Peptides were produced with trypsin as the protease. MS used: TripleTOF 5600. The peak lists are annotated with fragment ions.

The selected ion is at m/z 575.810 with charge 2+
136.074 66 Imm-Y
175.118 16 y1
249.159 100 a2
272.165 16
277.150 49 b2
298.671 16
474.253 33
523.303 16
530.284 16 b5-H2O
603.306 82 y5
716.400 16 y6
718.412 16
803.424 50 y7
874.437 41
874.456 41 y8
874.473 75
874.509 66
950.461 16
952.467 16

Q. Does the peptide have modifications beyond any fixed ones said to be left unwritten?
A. The answer is no.

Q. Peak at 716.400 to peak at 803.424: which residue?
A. Here the gap is 87.024, a match for serine (S) with its residue mass of 87.032.

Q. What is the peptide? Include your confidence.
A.
#1 YIASLADELR (99%)

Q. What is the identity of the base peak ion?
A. The signal at m/z 249.159 corresponds to a2, namely the first 2 residues (YI), charge 1+, minus CO.

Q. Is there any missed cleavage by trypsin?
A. None.